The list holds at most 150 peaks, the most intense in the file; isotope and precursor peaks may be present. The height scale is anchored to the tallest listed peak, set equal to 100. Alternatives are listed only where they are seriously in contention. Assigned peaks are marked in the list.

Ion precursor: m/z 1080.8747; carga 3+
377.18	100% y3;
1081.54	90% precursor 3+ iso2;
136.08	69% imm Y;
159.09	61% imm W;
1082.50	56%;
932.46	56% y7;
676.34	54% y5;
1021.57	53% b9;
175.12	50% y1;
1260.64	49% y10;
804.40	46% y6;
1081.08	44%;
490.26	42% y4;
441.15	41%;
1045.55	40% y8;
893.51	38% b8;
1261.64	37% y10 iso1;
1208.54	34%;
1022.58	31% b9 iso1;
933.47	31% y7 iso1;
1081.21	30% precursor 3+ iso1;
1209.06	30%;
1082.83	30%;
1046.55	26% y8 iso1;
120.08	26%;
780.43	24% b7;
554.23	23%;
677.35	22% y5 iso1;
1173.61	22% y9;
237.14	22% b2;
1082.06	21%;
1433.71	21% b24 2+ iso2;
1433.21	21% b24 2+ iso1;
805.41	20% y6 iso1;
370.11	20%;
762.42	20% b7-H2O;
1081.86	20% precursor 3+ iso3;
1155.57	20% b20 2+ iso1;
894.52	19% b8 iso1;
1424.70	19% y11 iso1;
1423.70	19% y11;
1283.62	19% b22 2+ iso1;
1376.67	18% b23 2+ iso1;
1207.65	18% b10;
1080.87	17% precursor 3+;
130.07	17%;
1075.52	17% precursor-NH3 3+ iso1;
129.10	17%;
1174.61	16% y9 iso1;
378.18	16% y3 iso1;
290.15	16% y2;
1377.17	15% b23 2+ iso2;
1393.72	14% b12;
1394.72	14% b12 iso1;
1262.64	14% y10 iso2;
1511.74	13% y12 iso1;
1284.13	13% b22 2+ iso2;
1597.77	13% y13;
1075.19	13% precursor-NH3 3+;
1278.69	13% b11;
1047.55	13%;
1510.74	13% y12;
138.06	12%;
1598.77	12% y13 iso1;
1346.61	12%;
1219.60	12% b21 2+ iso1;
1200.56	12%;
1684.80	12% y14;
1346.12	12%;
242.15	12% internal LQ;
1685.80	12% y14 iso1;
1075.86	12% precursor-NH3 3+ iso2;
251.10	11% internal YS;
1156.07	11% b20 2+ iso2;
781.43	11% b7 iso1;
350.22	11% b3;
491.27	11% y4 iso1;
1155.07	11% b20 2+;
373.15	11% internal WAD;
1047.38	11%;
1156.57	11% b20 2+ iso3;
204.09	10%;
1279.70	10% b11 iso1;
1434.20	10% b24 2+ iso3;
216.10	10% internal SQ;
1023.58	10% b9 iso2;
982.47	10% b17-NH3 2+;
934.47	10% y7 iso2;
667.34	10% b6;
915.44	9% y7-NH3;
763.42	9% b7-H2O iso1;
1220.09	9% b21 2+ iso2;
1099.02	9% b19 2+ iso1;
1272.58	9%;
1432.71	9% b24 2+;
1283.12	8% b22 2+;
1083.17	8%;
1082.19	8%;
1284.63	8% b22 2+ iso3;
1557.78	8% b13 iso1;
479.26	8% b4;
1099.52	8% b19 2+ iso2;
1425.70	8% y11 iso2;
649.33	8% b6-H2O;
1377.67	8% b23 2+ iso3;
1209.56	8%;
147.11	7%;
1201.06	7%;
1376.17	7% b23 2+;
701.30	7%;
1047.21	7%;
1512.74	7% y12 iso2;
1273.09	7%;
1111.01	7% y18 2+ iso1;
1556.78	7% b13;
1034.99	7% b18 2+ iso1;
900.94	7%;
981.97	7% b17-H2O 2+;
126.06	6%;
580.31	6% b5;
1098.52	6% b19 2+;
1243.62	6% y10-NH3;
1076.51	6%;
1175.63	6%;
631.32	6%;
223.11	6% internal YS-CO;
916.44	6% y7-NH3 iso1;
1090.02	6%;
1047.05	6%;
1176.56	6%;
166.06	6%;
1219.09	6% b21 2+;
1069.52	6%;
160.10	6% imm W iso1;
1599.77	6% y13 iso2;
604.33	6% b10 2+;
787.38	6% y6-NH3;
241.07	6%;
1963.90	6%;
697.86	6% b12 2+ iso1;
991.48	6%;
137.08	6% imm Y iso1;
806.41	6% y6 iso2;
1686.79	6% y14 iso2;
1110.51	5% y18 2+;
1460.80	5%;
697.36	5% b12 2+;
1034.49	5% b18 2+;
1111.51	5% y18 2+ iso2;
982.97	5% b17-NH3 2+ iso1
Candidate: VHLETSLLQWADYSSSYSQLQQWISDR
Estimated confidence: 0.99
PTMs: none
Elemental formula: C145H214N38O47
Calculated mass: 3239.5524 Da
Mass error: +15.4 ppm
Backbone bonds with an ion: 25 of 26
Stretches of unproven order: V1-H2

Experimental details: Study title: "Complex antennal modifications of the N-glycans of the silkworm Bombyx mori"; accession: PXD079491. Sample origin: Bombyx mori. Conditions of this sample: extract: HILIC glycopeptide enrichment, trypsin in-solution digest. The peptides come from proteins digested with trypsin. Instrument and fragmentation method: Q Exactive HF, HCD.